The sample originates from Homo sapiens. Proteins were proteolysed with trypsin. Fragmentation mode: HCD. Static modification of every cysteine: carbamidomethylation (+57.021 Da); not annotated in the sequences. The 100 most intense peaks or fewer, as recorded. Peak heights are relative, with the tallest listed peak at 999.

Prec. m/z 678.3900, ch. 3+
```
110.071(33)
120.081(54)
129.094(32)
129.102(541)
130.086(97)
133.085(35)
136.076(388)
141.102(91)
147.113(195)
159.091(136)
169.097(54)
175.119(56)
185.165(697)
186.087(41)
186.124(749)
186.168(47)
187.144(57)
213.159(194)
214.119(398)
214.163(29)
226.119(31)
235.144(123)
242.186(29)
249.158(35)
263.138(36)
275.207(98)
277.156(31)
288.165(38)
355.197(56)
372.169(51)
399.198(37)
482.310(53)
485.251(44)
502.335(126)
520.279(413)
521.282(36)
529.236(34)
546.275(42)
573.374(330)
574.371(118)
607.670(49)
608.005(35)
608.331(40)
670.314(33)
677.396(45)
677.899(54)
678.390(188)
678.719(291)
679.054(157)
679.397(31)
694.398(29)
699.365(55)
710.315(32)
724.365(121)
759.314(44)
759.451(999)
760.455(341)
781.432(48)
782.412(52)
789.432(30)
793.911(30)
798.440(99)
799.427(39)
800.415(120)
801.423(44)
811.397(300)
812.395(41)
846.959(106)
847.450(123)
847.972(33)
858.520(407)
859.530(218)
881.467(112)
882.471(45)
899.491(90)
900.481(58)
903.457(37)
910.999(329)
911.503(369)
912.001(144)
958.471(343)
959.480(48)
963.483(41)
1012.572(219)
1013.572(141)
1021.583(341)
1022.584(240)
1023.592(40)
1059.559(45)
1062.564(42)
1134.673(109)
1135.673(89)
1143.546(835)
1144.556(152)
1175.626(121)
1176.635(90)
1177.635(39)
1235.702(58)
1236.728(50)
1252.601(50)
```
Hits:
#1 VIKDENVTLYVWANLKK (confidence 90%)
PTMs: none; Elemental formula: C95H153N23O26; Precursor mass error: +6.1 ppm; Backbone bonds with an ion: 13 of 16; Taxon: Homo sapiens; Residues the ladder does not order: V1-I2, E5-N6, N14-L15
Annotated peaks:
ion	m/z
y1	147.113
y2	275.207
y4	502.335
y5	573.374
y6	759.451
y7	858.520
y8	1021.583
y9	1134.673
y10	1235.702
y13²⁺	789.432
y14²⁺	846.959
y15²⁺	910.999
y15³⁺	607.670
b2	213.159
b6	699.365
b7	798.440
b8	899.491
b9	1012.572
b10	1175.626
y1-H2O	129.102
y1-NH3	130.086
b8-H2O	881.467
a2	185.165
precursor³⁺	678.390
AN internal	186.087
NV-CO internal	186.124
NV internal	214.119
YV-CO internal	235.144
IK internal	242.186
LY-CO internal	249.158
YV internal	263.138
LY internal	277.156
WAN internal	372.169
WANL internal	485.251
imm. Y	136.076
imm. W	159.091
a2+i	186.168
b2+i	214.163
y15³⁺+i	608.005
precursor³⁺+i	678.719
precursor³⁺+2i	679.054
y6+i	760.455
y7+i	859.530
b8-H2O+i	882.471
y15²⁺+i	911.503
y15²⁺+2i	912.001
b9+i	1013.572
y8+i	1022.584
y8+2i	1023.592
y9+i	1135.673
b10+i	1176.635
b10+2i	1177.635